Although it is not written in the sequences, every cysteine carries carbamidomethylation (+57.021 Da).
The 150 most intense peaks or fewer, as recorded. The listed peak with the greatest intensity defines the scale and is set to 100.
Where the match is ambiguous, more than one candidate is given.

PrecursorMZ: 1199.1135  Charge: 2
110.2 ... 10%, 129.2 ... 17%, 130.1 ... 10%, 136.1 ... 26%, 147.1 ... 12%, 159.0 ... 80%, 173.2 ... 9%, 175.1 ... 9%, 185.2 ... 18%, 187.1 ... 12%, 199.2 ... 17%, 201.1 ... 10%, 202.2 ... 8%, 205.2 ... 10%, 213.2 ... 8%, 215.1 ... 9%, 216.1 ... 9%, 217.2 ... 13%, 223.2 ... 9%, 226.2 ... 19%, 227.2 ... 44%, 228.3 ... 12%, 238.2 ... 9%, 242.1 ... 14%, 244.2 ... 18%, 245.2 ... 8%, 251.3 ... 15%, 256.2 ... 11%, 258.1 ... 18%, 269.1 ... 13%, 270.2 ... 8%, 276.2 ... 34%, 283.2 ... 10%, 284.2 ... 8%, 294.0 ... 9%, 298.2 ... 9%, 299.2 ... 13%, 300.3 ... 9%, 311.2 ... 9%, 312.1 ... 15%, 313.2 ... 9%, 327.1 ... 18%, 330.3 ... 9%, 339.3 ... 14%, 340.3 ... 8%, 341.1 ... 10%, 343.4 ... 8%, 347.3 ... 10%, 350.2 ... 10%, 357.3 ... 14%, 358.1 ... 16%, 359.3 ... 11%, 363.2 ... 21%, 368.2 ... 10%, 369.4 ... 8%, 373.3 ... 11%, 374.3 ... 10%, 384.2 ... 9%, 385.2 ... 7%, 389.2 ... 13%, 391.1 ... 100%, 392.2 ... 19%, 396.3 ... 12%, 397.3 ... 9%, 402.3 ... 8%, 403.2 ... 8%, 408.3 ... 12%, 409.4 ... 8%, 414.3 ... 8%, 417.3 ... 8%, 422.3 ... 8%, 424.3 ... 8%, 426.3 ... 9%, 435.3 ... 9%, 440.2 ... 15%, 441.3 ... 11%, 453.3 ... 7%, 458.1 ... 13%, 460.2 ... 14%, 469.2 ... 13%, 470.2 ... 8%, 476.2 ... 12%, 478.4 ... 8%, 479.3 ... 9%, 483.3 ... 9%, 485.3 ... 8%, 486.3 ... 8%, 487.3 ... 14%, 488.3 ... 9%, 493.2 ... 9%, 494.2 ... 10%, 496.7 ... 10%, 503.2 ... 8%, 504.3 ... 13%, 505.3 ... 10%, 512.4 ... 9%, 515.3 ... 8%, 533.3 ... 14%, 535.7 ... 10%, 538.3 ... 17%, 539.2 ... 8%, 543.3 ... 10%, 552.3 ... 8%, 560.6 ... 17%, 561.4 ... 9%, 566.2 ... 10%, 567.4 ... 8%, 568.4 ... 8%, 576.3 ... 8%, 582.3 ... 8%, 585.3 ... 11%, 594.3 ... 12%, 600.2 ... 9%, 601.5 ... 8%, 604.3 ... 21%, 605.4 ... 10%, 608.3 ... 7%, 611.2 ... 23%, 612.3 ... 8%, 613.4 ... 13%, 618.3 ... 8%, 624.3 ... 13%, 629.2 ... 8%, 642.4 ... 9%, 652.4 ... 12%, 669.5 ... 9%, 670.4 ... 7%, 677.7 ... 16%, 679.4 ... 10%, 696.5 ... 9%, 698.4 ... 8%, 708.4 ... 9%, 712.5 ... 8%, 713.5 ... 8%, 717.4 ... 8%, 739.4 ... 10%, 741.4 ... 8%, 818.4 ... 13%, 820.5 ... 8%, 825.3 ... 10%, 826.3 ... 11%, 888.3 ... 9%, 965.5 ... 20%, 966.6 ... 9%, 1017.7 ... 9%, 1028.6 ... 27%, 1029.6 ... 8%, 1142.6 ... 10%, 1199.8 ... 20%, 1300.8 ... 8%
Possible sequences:
#1 M(ox)GWLPSAPQLGTNPLTIAGEAEK (confidence 99%)
Modified residues: oxidation on M1 | Precursor error: +3.3 ppm | From protein: Respiratory nitrate reductase 1 alpha chain (narG, P09152) | Residues: 653-675 | Protein's organism: Escherichia coli
Interpreted peaks:
y1: 147.1
Imm-W: 159.0
b2-H2O: 187.1
b2: 205.2
y2: 276.2
y3: 347.3
a3: 363.2
b3: 391.1
b3 M+1: 392.2
y4: 476.2
b4-H2O: 486.3
b4: 504.3
y5: 533.3
y6: 604.3
y6 M+1: 605.4
y14-H2O++: 698.4
y7: 717.4
b7-H2O: 741.4
y8: 818.4
y10: 1028.6
y10 M+1: 1029.6
y11: 1142.6
y13: 1300.8

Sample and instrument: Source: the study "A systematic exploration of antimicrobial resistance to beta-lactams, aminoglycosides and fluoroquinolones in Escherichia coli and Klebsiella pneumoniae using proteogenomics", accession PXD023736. The sample is from Escherichia coli. The sample: material: cell pellet; medium: Mueller-Hinton II broth; time: overnight culture. Enzyme used for proteolysis: trypsin. Fragmentation: HCD; instrument: Orbitrap Fusion Lumos. MS2 resolution: low (0.5 m/z tolerance).